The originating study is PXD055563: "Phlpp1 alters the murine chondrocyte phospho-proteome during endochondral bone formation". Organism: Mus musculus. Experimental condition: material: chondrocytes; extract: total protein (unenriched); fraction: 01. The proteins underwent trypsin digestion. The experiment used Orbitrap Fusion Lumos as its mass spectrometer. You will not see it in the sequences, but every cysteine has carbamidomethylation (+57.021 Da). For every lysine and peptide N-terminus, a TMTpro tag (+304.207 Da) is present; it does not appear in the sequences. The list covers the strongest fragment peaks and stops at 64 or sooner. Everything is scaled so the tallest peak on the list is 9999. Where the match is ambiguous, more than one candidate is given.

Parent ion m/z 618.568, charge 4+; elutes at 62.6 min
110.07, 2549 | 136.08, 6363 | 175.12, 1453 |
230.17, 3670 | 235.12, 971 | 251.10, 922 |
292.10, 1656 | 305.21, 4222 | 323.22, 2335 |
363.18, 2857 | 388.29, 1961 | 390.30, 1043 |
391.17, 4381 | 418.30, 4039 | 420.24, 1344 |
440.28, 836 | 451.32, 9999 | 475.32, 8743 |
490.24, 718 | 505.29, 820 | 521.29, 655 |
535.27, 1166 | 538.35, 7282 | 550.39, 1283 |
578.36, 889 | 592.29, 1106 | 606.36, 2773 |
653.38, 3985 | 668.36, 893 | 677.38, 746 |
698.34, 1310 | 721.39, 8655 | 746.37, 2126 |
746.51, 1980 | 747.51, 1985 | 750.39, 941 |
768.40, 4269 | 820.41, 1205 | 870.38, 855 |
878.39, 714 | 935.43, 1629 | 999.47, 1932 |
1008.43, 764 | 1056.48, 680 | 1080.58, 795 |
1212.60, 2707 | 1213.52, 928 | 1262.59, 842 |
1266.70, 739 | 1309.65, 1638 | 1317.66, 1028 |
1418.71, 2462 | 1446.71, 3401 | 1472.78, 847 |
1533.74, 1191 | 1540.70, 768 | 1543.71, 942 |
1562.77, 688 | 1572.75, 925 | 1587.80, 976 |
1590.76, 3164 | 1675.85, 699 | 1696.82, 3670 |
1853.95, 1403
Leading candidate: LGMDYDGRPHSGLDDSK
Confidence: 99%
Elemental formula: C93[13C]14H169N25[15N]4O35S; Calculated monoisotopic mass: 2470.2408 Da; Explained intensity: 62%; Neutral mass: 2470.243 Da; Residues whose order the peaks leave open: G7-R8
Ions assigned: {"H immonium": 110.07, "Y immonium": 136.08, "int(PH)": 235.12, "whole tag": 305.21, "a1": 390.30, "b1": 418.30, "y1": 451.32, "b2": 475.32, "y2": 538.35, "a3": 578.36, "b3": 606.36, "y3": 653.38, "b4": 721.39, "y4-18": 750.39, "y4": 768.40, "b6": 999.47, "b8": 1212.60, "b9": 1309.65, "a10": 1418.71, "b10": 1446.71, "y11": 1472.78, "b11": 1533.74, "a12": 1562.77, "b12-18": 1572.75, "y12": 1587.80, "b12": 1590.76}